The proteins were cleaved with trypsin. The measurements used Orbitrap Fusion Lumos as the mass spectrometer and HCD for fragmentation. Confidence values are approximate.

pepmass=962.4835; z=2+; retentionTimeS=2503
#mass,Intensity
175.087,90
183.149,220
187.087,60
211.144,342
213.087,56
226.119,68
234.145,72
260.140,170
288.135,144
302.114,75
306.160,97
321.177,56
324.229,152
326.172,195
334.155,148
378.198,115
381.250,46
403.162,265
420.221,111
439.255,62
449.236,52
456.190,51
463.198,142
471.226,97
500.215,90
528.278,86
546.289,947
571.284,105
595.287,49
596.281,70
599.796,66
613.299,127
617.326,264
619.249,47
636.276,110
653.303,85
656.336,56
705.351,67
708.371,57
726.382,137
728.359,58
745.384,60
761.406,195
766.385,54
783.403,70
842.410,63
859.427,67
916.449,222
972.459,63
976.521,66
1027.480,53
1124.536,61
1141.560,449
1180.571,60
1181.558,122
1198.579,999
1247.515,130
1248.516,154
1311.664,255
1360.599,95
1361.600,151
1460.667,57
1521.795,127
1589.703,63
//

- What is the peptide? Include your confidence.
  {"TWDPLLGPQGNQAPAGSSK": 0.99}

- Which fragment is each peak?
  234.145,y2 +SK
321.177,y3 +S
378.198,y4 +G
449.236,y5 +A
546.289,y6 +P
617.326,y7 +A
745.384,y8 +Q
859.427,y9 +N
916.449,y10 +G
1141.560,y12 +PQ
571.284,y12^2
1198.579,y13 +G
599.796,y13^2
1311.664,y14 +L
656.336,y14^2
1521.795,y16 +PL
761.406,y16^2
288.135,b2 +TW
403.162,b3 +D
500.215,b4 +P
613.299,b5 +L
726.382,b6 +L
783.403,b7 +G
528.278,y6-18
728.359,y8-17
1027.480,y11-17
1124.536,y12-17
1180.571,y13-18
1181.558,y13-17
595.287,b5-18
708.371,b6-18
260.140,a2
183.149,internal-PL-28
211.144,internal-PL
213.087,internal-DP
226.119,internal-PQ
302.114,internal-WD
324.229,internal-PLL
326.172,internal-DPL
381.250,internal-PLLG
439.255,internal-DPLL
596.281,internal-PQGNQA
Further peaks fit a co-eluting peptide: FWEVIC(+57.02)DEHGIDSTGR (2+), giving b2 334.155, y4 420.221, b3 463.198, y7 705.351, y8 842.410